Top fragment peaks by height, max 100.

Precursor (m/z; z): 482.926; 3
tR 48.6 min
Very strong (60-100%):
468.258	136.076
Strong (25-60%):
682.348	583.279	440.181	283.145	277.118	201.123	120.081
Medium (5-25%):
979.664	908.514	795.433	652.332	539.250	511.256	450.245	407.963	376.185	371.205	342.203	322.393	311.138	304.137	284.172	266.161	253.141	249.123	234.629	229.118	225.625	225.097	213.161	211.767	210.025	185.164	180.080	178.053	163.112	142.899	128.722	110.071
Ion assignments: 468.26: y4, 136.08: immonium Y, 120.08: immonium F, 440.18: b3, 283.15: a2, 682.35: y6, 201.12: internal-EV-CO, 583.28: y5, 277.12: internal-FE, 539.25: b4, 110.07: immonium H, 284.17: y2, 795.43: y7, 376.19: internal-FEV, 311.14: b2, 229.12: internal-EV, 371.21: y3, 185.16: internal-VI-CO, 266.16: y2-H2O, 249.12: internal-FE-CO, 342.20: internal-EVI, 213.16: internal-VI, 511.26: a4, 652.33: b5, 450.25: y4-H2O, 908.51: y8, 234.63: y4++, 225.63: y4-H2O++, 225.10: internal-SH
Suggested sequence: YFEVILVDPSHK (confident)
Calculated monoisotopic mass: 1445.7555 Da; Intensity explained: 85%; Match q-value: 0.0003; Neutral mass: 1445.756 Da; Order not shown by the fragments: Y1-F2, H11-K12

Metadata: The peptides result from digestion with trypsin. These are HCD spectra acquired on Q Exactive.